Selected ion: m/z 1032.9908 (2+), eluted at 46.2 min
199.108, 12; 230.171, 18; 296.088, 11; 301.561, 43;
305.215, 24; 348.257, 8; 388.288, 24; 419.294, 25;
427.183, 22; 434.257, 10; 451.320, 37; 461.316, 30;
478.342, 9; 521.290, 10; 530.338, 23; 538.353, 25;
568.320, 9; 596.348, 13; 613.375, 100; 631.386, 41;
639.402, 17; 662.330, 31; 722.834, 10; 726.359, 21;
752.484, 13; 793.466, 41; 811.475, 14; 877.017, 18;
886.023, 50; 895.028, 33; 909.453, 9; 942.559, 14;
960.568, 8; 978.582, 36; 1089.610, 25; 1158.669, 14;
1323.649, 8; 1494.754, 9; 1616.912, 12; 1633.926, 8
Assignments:
* 451.320 = y1
* 978.582 = y6
* 461.316 = b1
* 538.353 = y2
* 305.215 = intact tag
* 530.338 = b2-H3PO4
* 639.402 = y3
* 1158.669 = y8-H3PO4
* 752.484 = y4
* 960.568 = y6-H2O
Best candidate: [TMTpro]-RS[Phospho]T[Phospho]PT[Phospho]PELTSK[TMTpro] (0.85) / something unlisted (0.15)
Modifications: a TMTpro tag on the N-terminus, phosphorylation on S2, phosphorylation on T3, phosphorylation on T5 and a TMTpro tag on K11
Molecular formula: C67[13C]14H142N17[15N]4O34P3
Calculated mass: 2063.9592 Da
Precursor error: +3.8 ppm
Backbone bonds with an ion: 6 of 10
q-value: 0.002
Protein: SH3-containing GRB2-like protein 3-interacting protein 1 (Sgip1, Q8VD37)
Taxon: Mus musculus
Measured neutral mass: 2063.967 Da
Residues whose order the peaks leave open: S2-T5, P6-E7

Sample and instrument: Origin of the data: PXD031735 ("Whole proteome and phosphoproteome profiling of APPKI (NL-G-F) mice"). Organism: Mus musculus. Protease for the digest: trypsin. Run on Q Exactive HF, fragmented with HCD.